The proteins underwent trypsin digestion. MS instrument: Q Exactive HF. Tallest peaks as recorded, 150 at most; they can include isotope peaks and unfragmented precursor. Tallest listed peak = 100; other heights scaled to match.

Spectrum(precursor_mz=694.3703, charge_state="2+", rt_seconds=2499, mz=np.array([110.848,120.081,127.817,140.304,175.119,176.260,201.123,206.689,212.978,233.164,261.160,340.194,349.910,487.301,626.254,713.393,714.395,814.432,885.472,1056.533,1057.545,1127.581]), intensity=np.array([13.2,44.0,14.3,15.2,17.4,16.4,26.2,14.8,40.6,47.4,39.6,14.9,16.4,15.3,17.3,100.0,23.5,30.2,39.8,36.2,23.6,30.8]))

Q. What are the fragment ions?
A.
175.12  y1 +R
487.30  y4 +LAQ
713.39  y6 +PE
814.43  y7 +T
885.47  y8 +A
1056.53  y10 +GN
1127.58  y11 +A
261.16  b2 +LF
233.16  a2
120.08  imm. F
714.40  y6 isotope
1057.55  y10 isotope

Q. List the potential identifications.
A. LFAGNATPELAQR
Confidence: 99%

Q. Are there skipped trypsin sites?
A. None were missed.

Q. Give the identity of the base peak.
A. m/z 713.393 corresponds to y6, i.e. the last 6 residues (PELAQR), charge 1+.

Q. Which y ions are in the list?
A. y1, y4, y6, y7, y8, y10 and y11.